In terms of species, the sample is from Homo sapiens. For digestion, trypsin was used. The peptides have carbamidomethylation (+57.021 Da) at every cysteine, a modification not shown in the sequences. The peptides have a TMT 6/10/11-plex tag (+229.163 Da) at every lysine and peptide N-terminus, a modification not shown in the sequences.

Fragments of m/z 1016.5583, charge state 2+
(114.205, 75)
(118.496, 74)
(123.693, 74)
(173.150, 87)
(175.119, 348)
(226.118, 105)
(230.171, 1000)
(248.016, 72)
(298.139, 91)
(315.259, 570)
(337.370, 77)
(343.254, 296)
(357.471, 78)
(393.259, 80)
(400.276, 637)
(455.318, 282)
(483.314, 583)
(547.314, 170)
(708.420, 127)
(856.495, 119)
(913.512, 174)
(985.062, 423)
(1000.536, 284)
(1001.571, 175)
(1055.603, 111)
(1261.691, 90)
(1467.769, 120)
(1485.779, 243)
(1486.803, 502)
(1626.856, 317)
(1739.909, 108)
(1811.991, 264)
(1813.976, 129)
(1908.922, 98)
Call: LGM(ox)PQFLSPEAQSLLR, 90%
Modified residues: oxidation on M3
Monoisotopic mass: 2031.1026 Da
Error: -0.3 ppm
Bonds covered: 6 of 15
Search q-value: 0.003
Protein match: Ribosomal protein S6 kinase alpha-3 (RPS6KA3, P51812)
Taxon: Homo sapiens
Identified fragments: {"y1": 175.119, "y8": 913.512, "y9": 1000.536, "b1": 343.254, "b2": 400.276, "b3": 547.314, "b3-64": 483.314, "b5-64": 708.420, "b8-64": 1055.603, "a1": 315.259, "internal-PEA": 298.139, "intact tag": 230.171}